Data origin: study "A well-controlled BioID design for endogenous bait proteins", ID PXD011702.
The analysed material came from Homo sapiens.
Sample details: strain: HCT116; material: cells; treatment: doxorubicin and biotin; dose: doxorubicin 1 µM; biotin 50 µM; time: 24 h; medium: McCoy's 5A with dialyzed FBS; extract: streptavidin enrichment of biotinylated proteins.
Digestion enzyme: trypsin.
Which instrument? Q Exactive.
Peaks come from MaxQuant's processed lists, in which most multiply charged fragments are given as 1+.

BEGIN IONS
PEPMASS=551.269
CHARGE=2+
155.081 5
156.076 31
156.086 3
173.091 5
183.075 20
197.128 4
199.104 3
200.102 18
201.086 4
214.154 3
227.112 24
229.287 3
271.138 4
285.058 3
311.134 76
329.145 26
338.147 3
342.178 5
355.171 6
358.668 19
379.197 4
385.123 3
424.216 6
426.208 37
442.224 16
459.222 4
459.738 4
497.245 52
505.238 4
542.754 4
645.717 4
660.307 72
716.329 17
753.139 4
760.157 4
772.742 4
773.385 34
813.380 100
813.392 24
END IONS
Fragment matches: y(1)+ +H = 156.076 | y(2)+ +A = 227.112 | y(3)+ +Q = 355.171 | y(4)+ +A = 426.208 | y(5)+ +A = 497.245 | y(6)+ +Y = 660.307 | y(7)+ +L = 773.385 | b(2)+ +EA = 201.086 | b(3)+ +Q = 329.145 | b(4)+ +L = 442.224 | y(3)-NH3+ = 338.147 | b(2)-H2O+ = 183.075 | b(3)-H2O+ = 311.134 | b(4)-H2O+ = 424.216 | a(2)+ = 173.091 | parent-NH3++ = 542.754 | internal AQ = 200.102 | internal AAQ = 271.138 | internal AAQA = 342.178
Candidates: {"EAQLYAAQAH": "secure"}
Mods: none | Formula: C48H72N14O16 | Intensity explained: 67% | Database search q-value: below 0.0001 | Protein: Nuclear autoantigenic sperm protein (NASP, P49321) | Protein's organism: Homo sapiens | Termini: one end was not made by the enzyme | Order not shown by the fragments: E1-A2